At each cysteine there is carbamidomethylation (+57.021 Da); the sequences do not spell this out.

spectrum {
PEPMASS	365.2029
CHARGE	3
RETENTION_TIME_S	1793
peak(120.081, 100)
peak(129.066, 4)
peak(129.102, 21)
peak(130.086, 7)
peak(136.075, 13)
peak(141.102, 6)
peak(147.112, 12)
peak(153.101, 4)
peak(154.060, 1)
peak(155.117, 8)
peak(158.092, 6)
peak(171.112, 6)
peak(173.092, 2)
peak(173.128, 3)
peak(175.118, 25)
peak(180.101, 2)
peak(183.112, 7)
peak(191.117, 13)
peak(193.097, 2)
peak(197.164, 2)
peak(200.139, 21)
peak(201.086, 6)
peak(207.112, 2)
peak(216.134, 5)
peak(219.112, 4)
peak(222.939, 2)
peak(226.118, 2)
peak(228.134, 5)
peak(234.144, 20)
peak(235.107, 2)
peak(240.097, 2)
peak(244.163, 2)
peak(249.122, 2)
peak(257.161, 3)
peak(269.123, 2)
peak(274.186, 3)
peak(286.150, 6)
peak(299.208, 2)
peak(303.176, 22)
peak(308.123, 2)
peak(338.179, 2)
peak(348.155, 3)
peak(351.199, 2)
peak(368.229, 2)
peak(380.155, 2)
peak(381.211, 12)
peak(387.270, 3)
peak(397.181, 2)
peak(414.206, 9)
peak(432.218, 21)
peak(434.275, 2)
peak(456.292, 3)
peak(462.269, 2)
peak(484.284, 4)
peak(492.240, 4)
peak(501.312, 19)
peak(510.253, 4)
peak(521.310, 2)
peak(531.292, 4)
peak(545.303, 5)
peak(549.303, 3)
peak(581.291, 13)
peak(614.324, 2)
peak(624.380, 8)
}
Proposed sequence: KLGYSLEQR - 0.99
Modifications: none; Molecular formula: C48H80N14O15; Calculated mass: 1092.5928 Da; Share of listed intensity explained: 27%; Cleavages seen: 6 of 8; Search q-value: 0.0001; Species: Mus musculus
Assigned peaks: y1 at 175.118; y2 at 303.176; y3 at 432.218; y4 at 545.303; b3 at 299.208; b4 at 462.269; b5 at 549.303; y1-NH3 at 158.092; y2-NH3 at 286.150; y3-H2O at 414.206; y5-H2O at 614.324; b3-H2O++ at 141.102; b5-H2O at 531.292; a4 at 434.275; a5 at 521.310; internal-GYS at 308.123; immonium Y at 136.075

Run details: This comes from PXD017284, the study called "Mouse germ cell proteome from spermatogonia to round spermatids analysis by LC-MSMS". The sample material stems from Mus musculus. Experimental condition: material: male germ cells; fraction: fraction 3. Enzyme: trypsin. Fragmentation was carried out by HCD, with Q Exactive HF as the instrument.